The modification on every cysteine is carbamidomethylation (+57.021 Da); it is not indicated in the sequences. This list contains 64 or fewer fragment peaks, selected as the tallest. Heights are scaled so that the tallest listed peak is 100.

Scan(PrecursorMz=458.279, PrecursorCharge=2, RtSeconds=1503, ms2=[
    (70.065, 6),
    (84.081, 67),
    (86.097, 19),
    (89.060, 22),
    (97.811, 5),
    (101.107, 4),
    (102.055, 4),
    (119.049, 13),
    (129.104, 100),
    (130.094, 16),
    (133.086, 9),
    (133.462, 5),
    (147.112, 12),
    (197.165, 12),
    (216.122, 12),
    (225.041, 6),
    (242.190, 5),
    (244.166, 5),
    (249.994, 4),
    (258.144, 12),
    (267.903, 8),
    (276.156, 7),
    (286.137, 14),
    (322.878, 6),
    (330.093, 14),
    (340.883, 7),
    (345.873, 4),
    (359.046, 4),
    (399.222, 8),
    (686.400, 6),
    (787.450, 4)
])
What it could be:
  KIDGLIEK, 98%
Molecular formula: C41H74N10O13 | Bond coverage: 4 of 7 | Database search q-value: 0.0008 | Species: Streptococcus pneumoniae | Stretches of unproven order: D3-I6
Interpreted peaks: 84.081: imm K-NH3 | 86.097: imm L/I | 101.107: a1 | 102.055: imm E | 129.104: y1-H2O | 147.112: y1 | 242.190: b2 | 258.144: y2-H2O | 276.156: y2 | 787.450: y7

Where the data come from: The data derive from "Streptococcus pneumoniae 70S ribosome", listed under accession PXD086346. The sample material stems from Streptococcus pneumoniae TIGR4. Experimental condition: strain: TIGR4; material: purified 70S ribosome; genotype: wild type; extract: in-gel trypsin digest, three gel slices. Digest: trypsin. Spectra were acquired on Q Exactive HF.